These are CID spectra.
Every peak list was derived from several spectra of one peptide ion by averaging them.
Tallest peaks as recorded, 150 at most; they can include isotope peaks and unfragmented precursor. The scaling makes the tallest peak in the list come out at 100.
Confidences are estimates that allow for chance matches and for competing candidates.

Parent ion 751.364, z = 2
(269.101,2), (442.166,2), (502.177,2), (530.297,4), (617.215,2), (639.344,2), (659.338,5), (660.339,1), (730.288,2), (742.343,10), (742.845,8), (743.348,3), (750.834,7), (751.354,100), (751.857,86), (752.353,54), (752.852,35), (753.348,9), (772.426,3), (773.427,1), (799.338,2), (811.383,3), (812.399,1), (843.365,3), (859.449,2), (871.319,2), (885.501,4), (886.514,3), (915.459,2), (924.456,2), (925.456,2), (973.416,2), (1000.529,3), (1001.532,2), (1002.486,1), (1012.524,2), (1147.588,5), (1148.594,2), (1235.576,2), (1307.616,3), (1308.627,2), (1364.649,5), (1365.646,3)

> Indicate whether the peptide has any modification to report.
Yes, modified as follows: carbamidomethylation on C3.

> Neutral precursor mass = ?
Neutral mass: 1500.713 Da; formula: (m/z − 1.00728) × 2.

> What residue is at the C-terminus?
R = arginine.

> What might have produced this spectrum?
1. HGC[+57.0215]FDLLENLQR (prob. 99%)

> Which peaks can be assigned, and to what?
502.177 = b4 | 530.297 = y4 | 617.215 = b5 | 659.338 = y5 | 660.339 = y5 iso1 | 730.288 = b6 | 742.343 = prec-H2O^2 | 742.845 = prec-H2O^2 iso1 | 743.348 = prec-H2O^2 iso2 | 751.354 = prec^2 | 751.857 = prec^2 iso1 | 752.353 = prec^2 iso2 | 752.852 = prec^2 iso3 | 772.426 = y6 | 773.427 = y6 iso1 | 843.365 = b7 | 885.501 = y7 | 886.514 = y7 iso1 | 1000.529 = y8 | 1001.532 = y8 iso1 | 1147.588 = y9 | 1148.594 = y9 iso1 | 1307.616 = y10 | 1308.627 = y10 iso1 | 1364.649 = y11 | 1365.646 = y11 iso1

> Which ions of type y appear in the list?
y4, y5, y6, y7, y8, y9, y10 and y11.

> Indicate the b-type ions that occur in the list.
b4, b5, b6 and b7.